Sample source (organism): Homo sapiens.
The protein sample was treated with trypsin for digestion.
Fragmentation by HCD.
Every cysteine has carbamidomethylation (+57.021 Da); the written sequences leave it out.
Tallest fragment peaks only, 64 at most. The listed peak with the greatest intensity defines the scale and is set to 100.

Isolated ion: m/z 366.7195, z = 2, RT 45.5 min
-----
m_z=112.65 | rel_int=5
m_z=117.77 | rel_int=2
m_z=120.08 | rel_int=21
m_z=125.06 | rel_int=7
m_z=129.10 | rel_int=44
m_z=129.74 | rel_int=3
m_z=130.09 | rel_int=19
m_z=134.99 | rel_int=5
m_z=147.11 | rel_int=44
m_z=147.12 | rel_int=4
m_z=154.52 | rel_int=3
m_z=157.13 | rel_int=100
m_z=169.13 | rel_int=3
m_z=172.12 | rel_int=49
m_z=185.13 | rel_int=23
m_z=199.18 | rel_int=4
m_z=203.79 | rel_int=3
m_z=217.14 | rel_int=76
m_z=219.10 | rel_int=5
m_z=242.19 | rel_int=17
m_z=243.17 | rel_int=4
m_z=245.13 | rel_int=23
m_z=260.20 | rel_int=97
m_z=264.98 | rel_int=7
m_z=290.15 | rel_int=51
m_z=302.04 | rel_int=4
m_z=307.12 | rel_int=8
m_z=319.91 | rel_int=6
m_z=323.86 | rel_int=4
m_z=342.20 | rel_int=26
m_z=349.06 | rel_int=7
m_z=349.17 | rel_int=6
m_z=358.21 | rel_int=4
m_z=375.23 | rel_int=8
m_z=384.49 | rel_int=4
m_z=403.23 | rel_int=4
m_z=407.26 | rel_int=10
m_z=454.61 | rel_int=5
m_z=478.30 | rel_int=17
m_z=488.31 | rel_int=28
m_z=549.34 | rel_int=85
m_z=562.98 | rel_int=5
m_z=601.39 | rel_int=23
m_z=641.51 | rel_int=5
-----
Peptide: MLLDIK [0.80]; alternatively MLLDLK [0.15]
The sequence fits with Ile and with Leu.
Measured neutral mass: 731.424 Da
Peaks accounted for (best match):
mz,ion
147.11,y1
260.20,y2
375.23,y3
488.31,y4
601.39,y5
245.13,b2
358.21,b3
129.10,y1-H2O
130.09,y1-NH3
242.19,y2-H2O
243.17,y2-NH3
217.14,a2
342.20,LLD internal